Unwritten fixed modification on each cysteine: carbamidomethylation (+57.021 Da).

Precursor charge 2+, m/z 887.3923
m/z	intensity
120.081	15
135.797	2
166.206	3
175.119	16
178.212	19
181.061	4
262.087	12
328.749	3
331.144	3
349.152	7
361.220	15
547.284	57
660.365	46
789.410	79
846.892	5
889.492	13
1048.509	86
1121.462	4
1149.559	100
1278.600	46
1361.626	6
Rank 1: FSNM[+15.9949]ETCVEIGESVR (confidence 0.99)
Error: -0.5 ppm | Bond coverage: 9 of 14 | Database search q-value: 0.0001 | Precursor neutral mass: 1772.770 Da | Order not fixed by the main ion series: F1-N3, C7-V8, G11-E12, S13-V14
Ion assignments:
- immonium F, 120.08
- y1, 175.12
- internal NM[+15.9949], 262.09
- b3-18, 331.14
- b3, 349.15
- y3, 361.22
- y5, 547.28
- y6, 660.37
- y7, 789.41
- y9, 1048.51
- y10, 1149.56
- y11, 1278.60

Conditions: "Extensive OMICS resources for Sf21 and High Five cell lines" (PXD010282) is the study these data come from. Species in the dataset: Spodoptera frugiperda and Trichoplusia ni. Sample conditions: strain: High Five; material: cells; extract: tryptic peptides, high pH reversed-phase prefractionated; method: MaxQuant Andromeda peak list, HCD FTMS. Proteins were cut into peptides with trypsin. Multiply charged fragments may be listed at their singly charged m/z, since the data were charge-deconvoluted.